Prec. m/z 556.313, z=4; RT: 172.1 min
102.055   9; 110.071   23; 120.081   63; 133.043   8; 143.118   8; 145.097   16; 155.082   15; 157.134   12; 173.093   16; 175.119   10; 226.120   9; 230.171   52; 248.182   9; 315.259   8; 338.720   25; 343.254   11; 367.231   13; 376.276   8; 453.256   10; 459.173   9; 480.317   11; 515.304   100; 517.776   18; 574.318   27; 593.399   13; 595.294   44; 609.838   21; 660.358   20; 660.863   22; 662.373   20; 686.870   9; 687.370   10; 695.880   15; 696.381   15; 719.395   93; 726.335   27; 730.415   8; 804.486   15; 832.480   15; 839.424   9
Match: [TMT6plex]-IGDFGLATALENDGK[TMT6plex]SR 99%
Modified residues: a TMT 6/10/11-plex tag on the N-terminus and a TMT 6/10/11-plex tag on K15
Chemical formula: C91[13C]8H162N24[15N]2O31
Bonds covered: 12 of 16
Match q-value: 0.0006
Species: Mus musculus
Neutral mass: 2221.223 Da
Residues the ladder does not order: G2-D3, N12-D13, G14-S16
Marked peaks:
- 102.055: imm E
- 120.081: imm F
- 145.097: internal AT-CO
- 155.082: internal AT-H2O
- 173.093: internal AT
- 175.119: y1
- 230.171: intact tag
- 315.259: a1
- 338.720: y4++
- 343.254: b1
- 453.256: y6++
- 515.304: b3
- 517.776: y7++
- 574.318: y8++
- 609.838: y9++
- 660.358: y10++
- 660.863: y10++ iso1
- 662.373: b4
- 686.870: y11-H2O++
- 687.370: y11-NH3++
- 695.880: y11++
- 696.381: y11++ iso1
- 719.395: b5
- 804.486: a6
- 832.480: b6

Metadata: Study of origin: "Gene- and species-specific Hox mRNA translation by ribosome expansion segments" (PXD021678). Species: Mus musculus. The study asks how a stem-loop in the 5' UTR of mouse Hoxa9 mRNA recruits ribosomes through rRNA expansion segment ES9S. RNA-protein complexes were pulled down with 4xS1m-aptamer fusion RNAs (Hoxa9 elements P3 and P4 in C3H/10T1/2 cell lysate; Hoxa9 IRES180 and an unrelated viral IRES in E11.5 embryo lysate) against an aptamer-only control, and quantified by TMT 6plex. Experimental condition: strain: C3H/10T1/2; material: cell lysate; extract: 4xS1m aptamer RNA pulldown, RNase A eluate. The sample was digested using trypsin. Acquired on LTQ Orbitrap Elite with HCD.